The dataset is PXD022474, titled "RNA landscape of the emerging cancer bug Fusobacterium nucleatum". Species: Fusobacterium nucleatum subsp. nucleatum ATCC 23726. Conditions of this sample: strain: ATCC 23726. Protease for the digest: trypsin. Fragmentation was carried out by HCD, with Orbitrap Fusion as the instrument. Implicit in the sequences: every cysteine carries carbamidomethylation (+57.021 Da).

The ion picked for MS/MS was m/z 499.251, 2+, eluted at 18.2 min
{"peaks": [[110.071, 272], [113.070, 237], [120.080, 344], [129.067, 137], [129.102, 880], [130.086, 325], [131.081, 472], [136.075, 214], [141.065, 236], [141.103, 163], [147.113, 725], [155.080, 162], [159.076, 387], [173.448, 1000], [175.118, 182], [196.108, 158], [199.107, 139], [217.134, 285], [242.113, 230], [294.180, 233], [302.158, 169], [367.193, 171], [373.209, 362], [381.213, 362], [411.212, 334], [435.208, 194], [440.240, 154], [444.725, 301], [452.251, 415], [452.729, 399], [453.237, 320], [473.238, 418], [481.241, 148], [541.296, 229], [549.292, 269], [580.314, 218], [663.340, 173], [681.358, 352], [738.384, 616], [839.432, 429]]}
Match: GTTGTQASFK, probability 99%
Molecular formula: C42H68N12O16 | Monoisotopic mass: 996.4876 Da | Bond coverage: 8 of 9 | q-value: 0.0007 | Protein match: Adenylosuccinate lyase (purB, D5RBX9) | Species: Fusobacterium nucleatum | Observed mass: 996.487 Da | Order not fixed by the main ion series: G1-T2
Explained peaks:
129.102,y1-H2O+
147.113,y1+
738.384,y7+
131.081,a2+
839.432,y8+
452.251,y4+
159.076,b2+
381.213,y3+
681.358,y6+
120.080,immonium F
411.212,y8-H2O++
130.086,y1-NH3+
141.065,b2-H2O+
294.180,y2+
242.113,b3-H2O+
580.314,y5+
663.340,y6-H2O+